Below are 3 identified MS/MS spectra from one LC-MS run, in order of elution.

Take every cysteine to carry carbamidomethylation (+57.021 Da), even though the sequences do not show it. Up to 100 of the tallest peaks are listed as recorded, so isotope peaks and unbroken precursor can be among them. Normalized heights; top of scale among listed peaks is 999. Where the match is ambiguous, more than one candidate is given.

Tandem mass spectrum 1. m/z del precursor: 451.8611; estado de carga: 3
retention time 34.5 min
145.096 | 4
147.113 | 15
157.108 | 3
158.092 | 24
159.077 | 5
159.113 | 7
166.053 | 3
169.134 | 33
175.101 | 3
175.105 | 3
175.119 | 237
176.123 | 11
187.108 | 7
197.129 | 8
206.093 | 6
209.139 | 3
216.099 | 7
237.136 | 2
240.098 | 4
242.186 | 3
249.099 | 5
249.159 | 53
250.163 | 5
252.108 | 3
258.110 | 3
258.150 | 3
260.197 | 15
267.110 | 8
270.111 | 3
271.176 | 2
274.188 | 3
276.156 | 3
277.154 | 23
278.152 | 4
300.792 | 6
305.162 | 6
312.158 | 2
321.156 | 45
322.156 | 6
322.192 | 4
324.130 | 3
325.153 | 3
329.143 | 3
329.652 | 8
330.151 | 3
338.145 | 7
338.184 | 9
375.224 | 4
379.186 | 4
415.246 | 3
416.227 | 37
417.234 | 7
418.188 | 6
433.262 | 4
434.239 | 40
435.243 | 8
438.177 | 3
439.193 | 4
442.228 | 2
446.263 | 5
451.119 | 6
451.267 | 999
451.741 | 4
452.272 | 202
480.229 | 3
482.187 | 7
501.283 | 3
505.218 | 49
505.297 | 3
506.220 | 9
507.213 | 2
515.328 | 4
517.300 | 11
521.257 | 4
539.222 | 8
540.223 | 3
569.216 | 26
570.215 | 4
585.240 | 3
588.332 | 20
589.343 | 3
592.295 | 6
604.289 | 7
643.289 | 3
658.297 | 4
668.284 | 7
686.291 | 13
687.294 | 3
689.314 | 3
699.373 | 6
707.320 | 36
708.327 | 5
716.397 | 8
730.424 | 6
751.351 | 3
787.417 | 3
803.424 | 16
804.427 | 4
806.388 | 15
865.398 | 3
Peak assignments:
157.108: y1-H2O
158.092: y1-NH3
159.077: b2
175.119: y1
176.123: y1 M+1
270.111: b5^2
324.130: int GEH
418.188: y3-CH4SO
438.177: int GEHN
482.187: y3
505.218: y4-CH4SO
506.220: y4-CH4SO M+1
539.222: b5
540.223: b5 M+1
569.216: y4
570.215: y4 M+1
604.289: y5-CH4SO
658.297: a6
668.284: y5
686.291: b6
687.294: b6 M+1
751.351: y6-CH4SO
865.398: y7-CH4SO
Suggested sequence: TGEHNFVSCM[Oxidation]R, 0.98
Mass error: +1.0 ppm | Bond coverage: 6 of 10 | Measured neutral mass: 1352.561 Da

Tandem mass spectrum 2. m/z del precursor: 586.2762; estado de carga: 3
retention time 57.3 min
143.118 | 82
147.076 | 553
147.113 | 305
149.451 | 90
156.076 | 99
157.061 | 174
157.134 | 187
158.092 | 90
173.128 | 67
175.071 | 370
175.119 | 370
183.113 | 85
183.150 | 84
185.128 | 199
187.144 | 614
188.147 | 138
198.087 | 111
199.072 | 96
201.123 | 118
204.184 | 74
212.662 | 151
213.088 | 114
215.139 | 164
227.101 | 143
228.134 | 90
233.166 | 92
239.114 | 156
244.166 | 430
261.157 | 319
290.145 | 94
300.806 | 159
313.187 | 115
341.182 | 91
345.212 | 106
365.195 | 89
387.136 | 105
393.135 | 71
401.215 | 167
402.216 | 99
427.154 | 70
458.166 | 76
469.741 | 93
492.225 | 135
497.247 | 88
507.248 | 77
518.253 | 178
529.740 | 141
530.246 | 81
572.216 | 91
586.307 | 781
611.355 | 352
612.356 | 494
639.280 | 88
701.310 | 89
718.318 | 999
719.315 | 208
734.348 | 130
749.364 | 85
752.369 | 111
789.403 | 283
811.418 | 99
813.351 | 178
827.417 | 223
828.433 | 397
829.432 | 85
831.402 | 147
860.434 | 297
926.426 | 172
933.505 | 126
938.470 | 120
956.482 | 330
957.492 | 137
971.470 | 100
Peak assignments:
147.076: a2
147.113: y1
157.061: b2-H2O
175.071: b2
261.157: y2
365.195: int HNI
458.166: int PECA
492.225: y4
572.216: int PECAN
718.318: y6
719.315: y6 M+1
813.351: b8
831.402: y7
926.426: b9
Suggested sequence: SSSSNVHNILPECANK, 0.90
Mass error: -8.1 ppm | Bond coverage: 7 of 15 | Measured neutral mass: 1755.807 Da

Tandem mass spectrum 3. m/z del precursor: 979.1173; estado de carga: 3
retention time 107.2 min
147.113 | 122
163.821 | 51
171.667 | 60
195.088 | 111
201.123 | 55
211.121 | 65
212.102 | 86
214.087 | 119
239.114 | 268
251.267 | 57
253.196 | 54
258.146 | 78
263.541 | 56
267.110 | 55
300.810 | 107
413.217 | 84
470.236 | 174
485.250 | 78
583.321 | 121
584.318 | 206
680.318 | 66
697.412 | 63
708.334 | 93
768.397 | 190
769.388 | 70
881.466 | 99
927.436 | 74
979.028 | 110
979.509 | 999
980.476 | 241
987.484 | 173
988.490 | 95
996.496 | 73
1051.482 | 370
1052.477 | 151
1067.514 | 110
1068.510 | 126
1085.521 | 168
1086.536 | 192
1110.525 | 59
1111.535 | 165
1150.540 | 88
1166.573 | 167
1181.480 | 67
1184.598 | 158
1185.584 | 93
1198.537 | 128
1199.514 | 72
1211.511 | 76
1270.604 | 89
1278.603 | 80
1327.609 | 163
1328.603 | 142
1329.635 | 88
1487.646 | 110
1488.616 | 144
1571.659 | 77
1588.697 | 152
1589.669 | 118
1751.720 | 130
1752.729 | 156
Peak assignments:
147.113: y1
195.088: int GH
201.123: int TV
211.121: a2
239.114: b2
258.146: y2-H2O
267.110: int HE
413.217: y3
470.236: y4
485.250: b4
583.321: y5
584.318: b5
697.412: b6
768.397: y7
881.466: y8
996.496: y9
1067.514: b10-H2O
1068.510: b10-H2O M+1
1085.521: b10
1166.573: b11-H2O
1184.598: b11
1270.604: y11
1327.609: y12
1328.603: y12 M+1
1329.635: b12-H2O
1487.646: y13
1571.659: y14-NH3
1588.697: y14
1751.720: y15
1752.729: y15 M+1
Suggested sequence: HTVFVLDDGTVYTCGCNDLGQLGHEK, 0.99
Mass error: +0.8 ppm | Bond coverage: 17 of 25 | Measured neutral mass: 2934.330 Da

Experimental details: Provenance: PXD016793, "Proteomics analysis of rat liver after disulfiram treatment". Source species: Rattus norvegicus. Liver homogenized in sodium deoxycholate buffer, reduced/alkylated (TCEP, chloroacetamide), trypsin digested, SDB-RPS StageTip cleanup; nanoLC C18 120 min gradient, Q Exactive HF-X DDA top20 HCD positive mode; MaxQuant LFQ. Conditions of this sample: strain: Sprague-Dawley; material: liver; treatment: none (standard diet alone); dose: 0 mg/kg body weight; medium: standard diet; time: 12 weeks. The digest was prepared with trypsin. Fragmentation used: HCD.